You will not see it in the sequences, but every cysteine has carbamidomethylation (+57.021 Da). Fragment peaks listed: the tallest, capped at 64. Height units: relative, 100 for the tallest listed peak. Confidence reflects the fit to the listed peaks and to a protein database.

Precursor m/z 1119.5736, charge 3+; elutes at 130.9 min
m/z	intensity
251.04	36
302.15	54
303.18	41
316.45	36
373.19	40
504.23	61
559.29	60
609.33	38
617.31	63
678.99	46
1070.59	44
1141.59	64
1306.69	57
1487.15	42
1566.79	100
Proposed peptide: AMVAMLQPPAPAEATPLTPAEQAAAQQLQQQR, 0.90
Mods: none; Molecular formula: C144H238N42O46S2; Matched intensity: 75%; Cleavages seen: 10 of 31; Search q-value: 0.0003; Observed mass: 3355.699 Da; Order not fixed by the main ion series: A1-V3, P8-T18, P19-Q22, A24-L28, Q31-R32
Interpreted peaks: 302.15 (b3), 303.18 (y2), 373.19 (b4), 504.23 (b5), 559.29 (y4), 617.31 (b6), 1070.59 (y9), 1141.59 (y10), 1306.69 (y25^2), 1566.79 (y14)

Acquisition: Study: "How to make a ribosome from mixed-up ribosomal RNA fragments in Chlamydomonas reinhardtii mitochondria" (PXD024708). Species: Chlamydomonas reinhardtii. The digest was prepared with trypsin. These spectra were measured on Q Exactive.